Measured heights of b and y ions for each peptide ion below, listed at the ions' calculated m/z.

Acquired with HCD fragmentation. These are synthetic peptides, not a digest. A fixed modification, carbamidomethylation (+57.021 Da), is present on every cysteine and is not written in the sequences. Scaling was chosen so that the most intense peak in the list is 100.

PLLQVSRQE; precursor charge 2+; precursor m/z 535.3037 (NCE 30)
148.060 7 "y1"
211.144 80 "b2"
276.119 3 "y2"
324.228 23 "b3"
373.693 1 "y6^2"
397.748 2 "b7^2"
430.235 3 "y7^2"
432.220 4 "y3"
452.287 17 "b4"
461.777 6 "b8^2"
486.777 1 "y8^2"
519.252 35 "y4"
551.355 7 "b5"
618.321 43 "y5"
746.379 63 "y6"
794.488 4 "b7"
859.463 100 "y7"
922.547 1 "b8"
972.547 23 "y8"

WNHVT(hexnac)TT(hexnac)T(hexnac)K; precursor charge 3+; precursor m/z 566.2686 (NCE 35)
147.113 16 "y1"
301.130 14 "b2"
438.188 100 "b3"
451.240 16 "y2"
537.257 75 "b4"
841.384 5 "b5"
942.432 7 "b6"

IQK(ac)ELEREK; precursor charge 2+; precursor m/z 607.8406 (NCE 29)
147.113 19 "y1"
242.150 35 "b2"
412.255 16 "b3"
432.257 11 "y3"
487.269 30 "y7^2"
541.298 5 "b4"
551.299 33 "y8^2"
561.299 13 "y4"
674.383 20 "y5"
803.426 32 "y6"
973.531 100 "y7"
1068.568 4 "b8"

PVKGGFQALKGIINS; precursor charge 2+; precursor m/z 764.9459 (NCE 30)
197.128 65 "b2"
220.093 29 "y2"
325.223 29 "b3"
333.177 19 "y3"
382.245 15 "b4"
439.266 7 "b5"
503.282 10 "y5"
513.808 8 "b10^2"
542.319 46 "b11^2"
586.335 15 "b6"
598.861 59 "b12^2"
631.377 29 "y6"
655.403 81 "b13^2"
666.885 100 "y13^2"
712.425 37 "b14^2"
714.393 30 "b7"
716.420 17 "y14^2"
744.461 14 "y7"
785.430 25 "b8"
815.499 17 "y8"
898.515 42 "b9"
943.557 15 "y9"
1026.609 18 "b10"
1083.631 7 "b11"
1090.625 8 "y10"
1147.647 11 "y11"
1196.715 34 "b12"
1204.668 41 "y12"
1309.799 12 "b13"
1332.763 19 "y13"

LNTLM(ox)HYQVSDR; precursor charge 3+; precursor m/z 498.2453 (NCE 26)
175.119 7 "y1"
228.134 23 "b2"
290.146 1 "y2"
329.182 6 "b3"
377.178 10 "y3"
384.188 2 "y6^2"
445.215 2 "b7^2"
452.717 13 "y7^2"
476.246 14 "y4"
526.235 37 "y8^2"
582.777 25 "y9^2"
602.295 2 "b10^2"
604.305 13 "y5"
633.301 100 "y10^2"
690.322 62 "y11^2"
767.368 13 "y6"
904.427 13 "y7"
1051.463 4 "y8"

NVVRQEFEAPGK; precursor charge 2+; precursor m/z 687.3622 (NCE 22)
147.113 5 "y1"
204.134 3 "y2"
214.119 3 "b2"
301.187 100 "y3"
313.187 1 "b3"
372.224 37 "y4"
469.288 2 "b4"
501.267 3 "y5"
501.754 3 "b8^2"
537.272 3 "b9^2"
580.807 4 "y10^2"
585.799 2 "b10^2"
597.347 1 "b5"
648.335 8 "y6"
726.389 7 "b6"
905.436 2 "y8"
1002.500 32 "b8"
1061.537 1 "y9"
1073.537 81 "b9"
1160.606 1 "y10"
1227.612 4 "b11"